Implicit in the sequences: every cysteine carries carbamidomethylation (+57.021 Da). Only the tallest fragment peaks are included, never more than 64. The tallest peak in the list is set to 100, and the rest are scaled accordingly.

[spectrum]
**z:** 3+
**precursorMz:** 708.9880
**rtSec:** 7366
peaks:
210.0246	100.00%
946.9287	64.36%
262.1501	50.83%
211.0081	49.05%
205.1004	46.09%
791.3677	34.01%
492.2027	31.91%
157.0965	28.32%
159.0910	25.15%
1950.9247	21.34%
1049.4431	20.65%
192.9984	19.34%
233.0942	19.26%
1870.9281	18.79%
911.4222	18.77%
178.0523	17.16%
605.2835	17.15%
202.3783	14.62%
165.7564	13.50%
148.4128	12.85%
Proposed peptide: TMASAREESLEEWIDDSR
Match confidence: good, 90%
Not ruled out: none
PTMs: none
Chemical formula: C87H137N25O35S
Calculated mass: 2123.9430 Da
Precursor mass error: -0.4 ppm
Backbone bonds with an ion: 7 of 17
Measured neutral mass: 2123.942 Da
Order not shown by the fragments: T1-M2, S4-L10, S17-R18
Peaks accounted for: {"159.0910": "imm(W)", "205.1004": "a2", "233.0942": "b2", "262.1501": "y2", "492.2027": "y4", "605.2835": "y5", "791.3677": "y6", "911.4222": "y15 2+", "946.9287": "y16 2+", "1049.4431": "y8"}

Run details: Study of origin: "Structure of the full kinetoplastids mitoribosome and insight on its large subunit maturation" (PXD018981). Species listed for the study: Leishmania tarentolae and Trypanosoma cruzi cruzi. The proteins were cleaved with trypsin. Measurements were performed with Q Exactive as the instrument.